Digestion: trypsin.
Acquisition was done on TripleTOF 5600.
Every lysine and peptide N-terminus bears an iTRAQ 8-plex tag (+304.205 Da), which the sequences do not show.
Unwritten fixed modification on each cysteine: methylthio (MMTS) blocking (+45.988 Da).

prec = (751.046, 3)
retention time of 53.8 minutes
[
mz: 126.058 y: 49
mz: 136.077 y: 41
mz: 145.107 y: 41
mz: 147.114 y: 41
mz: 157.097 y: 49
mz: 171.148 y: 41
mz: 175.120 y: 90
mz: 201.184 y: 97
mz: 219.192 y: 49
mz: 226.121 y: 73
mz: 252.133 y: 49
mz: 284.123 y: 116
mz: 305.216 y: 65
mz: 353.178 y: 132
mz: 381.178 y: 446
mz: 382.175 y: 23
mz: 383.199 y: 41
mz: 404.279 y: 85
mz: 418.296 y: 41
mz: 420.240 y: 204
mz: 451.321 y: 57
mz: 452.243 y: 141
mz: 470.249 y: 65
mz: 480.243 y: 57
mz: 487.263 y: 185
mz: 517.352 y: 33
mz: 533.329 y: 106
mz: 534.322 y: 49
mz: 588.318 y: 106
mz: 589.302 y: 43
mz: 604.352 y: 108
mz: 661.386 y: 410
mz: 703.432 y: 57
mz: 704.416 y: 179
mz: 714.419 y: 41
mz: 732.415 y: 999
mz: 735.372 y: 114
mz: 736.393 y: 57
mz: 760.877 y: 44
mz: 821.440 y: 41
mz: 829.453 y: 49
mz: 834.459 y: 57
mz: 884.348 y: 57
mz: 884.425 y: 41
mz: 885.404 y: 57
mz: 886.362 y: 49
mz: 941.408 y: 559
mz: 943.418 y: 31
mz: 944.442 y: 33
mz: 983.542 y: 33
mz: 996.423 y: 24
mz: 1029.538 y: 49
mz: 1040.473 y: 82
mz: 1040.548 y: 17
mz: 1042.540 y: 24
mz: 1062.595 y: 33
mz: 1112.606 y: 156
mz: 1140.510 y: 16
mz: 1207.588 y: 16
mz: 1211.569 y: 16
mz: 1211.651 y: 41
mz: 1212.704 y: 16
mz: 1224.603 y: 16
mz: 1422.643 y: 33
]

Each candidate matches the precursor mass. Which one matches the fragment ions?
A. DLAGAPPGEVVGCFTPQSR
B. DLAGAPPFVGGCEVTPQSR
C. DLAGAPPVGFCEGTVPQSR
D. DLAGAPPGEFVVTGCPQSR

A: DLAGAPPGEVVGCFTPQSR.

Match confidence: 99%
Annotation:
157.097  int. VG
175.120  y1
226.121  int. PQ
252.133  int. PPG
284.123  int. PGE
305.216  intact tag
381.178  int. PPGE
420.240  b1
480.243  int. PPGEV
487.263  y4
533.329  b2
588.318  y5
604.352  b3
661.386  b4
714.419  b5-H2O
732.415  b5
735.372  y6
941.408  y8
983.542  b8
1040.473  y9
1112.606  b9
1211.651  b10
1422.643  y13